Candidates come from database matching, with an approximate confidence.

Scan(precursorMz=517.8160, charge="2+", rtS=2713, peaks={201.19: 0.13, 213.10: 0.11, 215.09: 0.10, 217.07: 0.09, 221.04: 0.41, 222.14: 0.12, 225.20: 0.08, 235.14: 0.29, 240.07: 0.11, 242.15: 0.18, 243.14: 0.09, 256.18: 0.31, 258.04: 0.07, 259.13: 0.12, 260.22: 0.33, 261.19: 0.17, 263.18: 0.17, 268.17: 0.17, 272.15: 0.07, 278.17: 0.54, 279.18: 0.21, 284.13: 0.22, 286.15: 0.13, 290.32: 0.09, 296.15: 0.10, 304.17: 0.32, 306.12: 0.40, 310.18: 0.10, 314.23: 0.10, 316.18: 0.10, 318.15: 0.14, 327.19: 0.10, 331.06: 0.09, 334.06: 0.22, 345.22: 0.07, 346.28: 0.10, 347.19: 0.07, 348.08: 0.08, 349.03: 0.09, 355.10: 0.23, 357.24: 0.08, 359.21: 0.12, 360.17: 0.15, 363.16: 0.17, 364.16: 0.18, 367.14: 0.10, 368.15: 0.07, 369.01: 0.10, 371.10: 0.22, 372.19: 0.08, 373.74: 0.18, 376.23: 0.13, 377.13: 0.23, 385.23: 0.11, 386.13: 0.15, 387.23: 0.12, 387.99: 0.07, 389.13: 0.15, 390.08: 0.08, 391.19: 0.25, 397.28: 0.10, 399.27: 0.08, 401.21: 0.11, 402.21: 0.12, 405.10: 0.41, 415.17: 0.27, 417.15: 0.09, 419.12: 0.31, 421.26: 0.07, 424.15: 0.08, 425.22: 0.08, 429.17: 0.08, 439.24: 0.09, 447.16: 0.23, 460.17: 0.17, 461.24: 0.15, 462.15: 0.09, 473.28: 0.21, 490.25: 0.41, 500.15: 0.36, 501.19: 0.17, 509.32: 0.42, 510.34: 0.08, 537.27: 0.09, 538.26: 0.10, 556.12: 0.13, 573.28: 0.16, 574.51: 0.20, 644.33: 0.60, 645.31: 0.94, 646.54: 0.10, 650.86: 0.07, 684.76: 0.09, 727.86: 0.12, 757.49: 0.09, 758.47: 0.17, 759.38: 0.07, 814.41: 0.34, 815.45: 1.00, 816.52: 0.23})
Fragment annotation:
- y(6), 644.33
- b(3), 278.17
- b(2), 221.04
- y(8), 814.41
- y(2), 260.22
- b(4), 391.19
- y(2)-H2O, 242.15
- y(4), 460.17
- a(4), 363.16
- y(5), 573.28
- y(3), 359.21
- y(7), 757.49
Proposed peptide: GYGIALTVIK (confident)
PTMs: none; Molecular formula: C49H83N11O13; Share of listed intensity explained: 19%; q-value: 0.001; Protein's organism: Bacillus subtilis; Measured neutral mass: 1033.617 Da; Residues the ladder does not order: G1-Y2, I9-K10

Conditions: Organism: Bacillus subtilis subsp. subtilis NCIB 3610 = ATCC 6051 = DSM 10. Conditions of this sample: strain: NCIB 3610; material: pellicle biofilm cells; time: 32 h. The digesting enzyme was trypsin. Which fragmentation method? HCD. Fragment m/z values are accurate only to about 0.5.